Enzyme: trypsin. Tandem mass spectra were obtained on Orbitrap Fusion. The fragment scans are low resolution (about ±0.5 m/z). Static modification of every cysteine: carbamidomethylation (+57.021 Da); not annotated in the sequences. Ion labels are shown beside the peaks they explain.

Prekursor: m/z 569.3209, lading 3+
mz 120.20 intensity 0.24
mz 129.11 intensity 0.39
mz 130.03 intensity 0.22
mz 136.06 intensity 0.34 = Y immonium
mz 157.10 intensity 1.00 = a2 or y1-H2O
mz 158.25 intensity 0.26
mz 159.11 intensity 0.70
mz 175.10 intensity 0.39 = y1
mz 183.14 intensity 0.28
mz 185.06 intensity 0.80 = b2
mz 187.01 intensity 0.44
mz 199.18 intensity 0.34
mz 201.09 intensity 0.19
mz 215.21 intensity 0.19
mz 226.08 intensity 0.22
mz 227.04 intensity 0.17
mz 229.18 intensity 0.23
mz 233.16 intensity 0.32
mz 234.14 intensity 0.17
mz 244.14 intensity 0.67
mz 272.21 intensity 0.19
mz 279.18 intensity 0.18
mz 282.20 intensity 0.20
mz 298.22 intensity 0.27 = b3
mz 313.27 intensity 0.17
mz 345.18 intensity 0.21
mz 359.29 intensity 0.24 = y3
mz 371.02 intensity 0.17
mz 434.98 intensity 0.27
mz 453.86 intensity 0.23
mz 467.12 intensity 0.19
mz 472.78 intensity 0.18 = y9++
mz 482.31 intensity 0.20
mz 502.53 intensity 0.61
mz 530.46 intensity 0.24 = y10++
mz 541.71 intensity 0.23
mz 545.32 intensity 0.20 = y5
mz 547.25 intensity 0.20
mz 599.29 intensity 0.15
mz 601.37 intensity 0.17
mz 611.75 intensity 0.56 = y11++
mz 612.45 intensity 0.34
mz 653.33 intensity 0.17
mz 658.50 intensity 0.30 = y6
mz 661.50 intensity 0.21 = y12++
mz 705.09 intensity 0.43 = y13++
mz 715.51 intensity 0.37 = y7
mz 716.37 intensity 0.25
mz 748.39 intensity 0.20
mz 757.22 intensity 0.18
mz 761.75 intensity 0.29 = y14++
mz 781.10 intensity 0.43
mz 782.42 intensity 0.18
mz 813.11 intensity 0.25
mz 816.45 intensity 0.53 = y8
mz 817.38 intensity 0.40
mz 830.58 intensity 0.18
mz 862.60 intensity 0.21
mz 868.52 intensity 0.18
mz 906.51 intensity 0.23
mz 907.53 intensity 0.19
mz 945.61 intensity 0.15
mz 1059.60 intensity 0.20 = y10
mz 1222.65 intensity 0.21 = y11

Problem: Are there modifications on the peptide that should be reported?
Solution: Nope.

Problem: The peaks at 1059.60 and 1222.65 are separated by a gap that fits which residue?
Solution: The spacing comes out at 163.05. That corresponds to tyrosine (Y), residue mass 163.06.

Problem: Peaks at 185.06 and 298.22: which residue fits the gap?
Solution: The peaks are 113.16 apart, matching leucine or isoleucine (L/I) with residue mass 113.08.

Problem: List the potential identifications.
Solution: {"ALISVYDKTGLADLAR": "secure, 99%"}

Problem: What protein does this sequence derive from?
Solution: Bifunctional purine biosynthesis protein PurH (purH, I7GFE4), residues 10 to 25.

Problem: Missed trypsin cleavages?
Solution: 1, located after K8.

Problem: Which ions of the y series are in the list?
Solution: y1, y3, y5, y6, y7, y8, y9, y10, y11, y12, y13 and y14.